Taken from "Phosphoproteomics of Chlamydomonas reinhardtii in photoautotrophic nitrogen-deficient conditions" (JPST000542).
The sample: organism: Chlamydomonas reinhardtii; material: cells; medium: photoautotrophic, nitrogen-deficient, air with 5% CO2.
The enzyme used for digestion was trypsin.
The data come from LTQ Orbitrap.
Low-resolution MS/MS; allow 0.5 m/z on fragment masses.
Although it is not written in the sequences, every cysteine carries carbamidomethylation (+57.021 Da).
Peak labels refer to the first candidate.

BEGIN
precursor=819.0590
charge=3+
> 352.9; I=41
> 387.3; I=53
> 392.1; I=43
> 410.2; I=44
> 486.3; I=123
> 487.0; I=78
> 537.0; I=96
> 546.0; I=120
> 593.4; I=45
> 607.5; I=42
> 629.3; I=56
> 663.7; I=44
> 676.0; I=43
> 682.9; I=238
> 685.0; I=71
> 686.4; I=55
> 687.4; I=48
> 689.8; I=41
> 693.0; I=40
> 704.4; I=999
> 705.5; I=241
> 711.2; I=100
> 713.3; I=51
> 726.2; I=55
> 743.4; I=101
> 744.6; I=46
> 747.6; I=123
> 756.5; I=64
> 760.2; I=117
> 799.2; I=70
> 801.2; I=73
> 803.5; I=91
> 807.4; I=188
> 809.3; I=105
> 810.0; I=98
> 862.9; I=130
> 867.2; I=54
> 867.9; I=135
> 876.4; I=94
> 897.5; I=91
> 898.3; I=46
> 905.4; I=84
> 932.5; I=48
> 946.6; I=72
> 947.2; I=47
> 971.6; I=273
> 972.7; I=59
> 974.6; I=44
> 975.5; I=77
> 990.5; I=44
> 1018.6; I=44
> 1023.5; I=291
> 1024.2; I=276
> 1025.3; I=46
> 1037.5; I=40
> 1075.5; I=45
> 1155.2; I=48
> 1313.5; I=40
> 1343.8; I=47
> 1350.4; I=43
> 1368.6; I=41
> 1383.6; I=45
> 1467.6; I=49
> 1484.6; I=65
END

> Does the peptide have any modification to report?
Yes, modified as follows: phosphorylation on T3 and phosphorylation on S9.

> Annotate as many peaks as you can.
* 392.1 = b3-H2O
* 410.2 = b3
* 486.3 = y9++
* 537.0 = y10++
* 607.5 = y5
* 682.9 = y20+++
* 686.4 = y6-H2O
* 704.4 = y6
* 705.5 = y6 isotope
* 803.5 = y7
* 862.9 = y16++
* 897.5 = y18-H3PO4++
* 946.6 = y18++
* 971.6 = y9
* 972.7 = y9 isotope
* 974.6 = y20-H3PO4++
* 1023.5 = y20++
* 1383.6 = b13
* 1484.6 = b14

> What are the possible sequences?
  EVT(+79.97)PGPAAS(+79.97)GVQETPAVPPHLLK | highly likely, 85%
  EVT(+79.97)PGPAASGVQET(+79.97)PAVPPHLLK | less likely, 10%

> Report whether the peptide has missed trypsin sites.
Missed cleavages: none.

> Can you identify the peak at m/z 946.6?
The peak at m/z 946.6 is y18++: the last 18 residues (PAASGVQETPAVPPHLLK), charge 2+.